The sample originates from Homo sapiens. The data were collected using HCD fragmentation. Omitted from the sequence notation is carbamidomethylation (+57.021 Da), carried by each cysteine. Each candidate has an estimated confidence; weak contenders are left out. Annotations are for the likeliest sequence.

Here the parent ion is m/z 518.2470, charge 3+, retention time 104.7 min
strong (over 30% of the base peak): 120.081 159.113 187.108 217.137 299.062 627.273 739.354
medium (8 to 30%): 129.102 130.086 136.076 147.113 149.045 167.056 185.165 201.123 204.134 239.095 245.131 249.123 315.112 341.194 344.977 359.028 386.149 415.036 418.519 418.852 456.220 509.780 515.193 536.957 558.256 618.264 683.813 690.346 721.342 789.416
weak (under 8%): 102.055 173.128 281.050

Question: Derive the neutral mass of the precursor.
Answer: 1551.719 Da, i.e. (m/z − 1.00728) × 3.

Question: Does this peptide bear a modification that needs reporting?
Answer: Affirmative: deamidation on N11.

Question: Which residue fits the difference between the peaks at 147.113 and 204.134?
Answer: The gap is 57.021, which matches glycine (G), residue mass 57.021.

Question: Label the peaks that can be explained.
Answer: y1 +K (147.113), y2 +G (204.134), y3 +H (341.194), y4 +N[Deamidated] (456.220), y6 +PW (739.354), y11^2 (627.273), y11^3 (418.519), y12^2 +L (683.813), b2 +SV (187.108), y1-H2O (129.102), y1-NH3 (130.086), y11-H2O^2 (618.264), a2 (159.113), int PGC (315.112), int PGCA (386.149), int PGCAE (515.193), imm E (102.055)

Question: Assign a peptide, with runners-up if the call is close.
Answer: {"SVLPGCAEPWN[Deamidated]HGK": "99%"}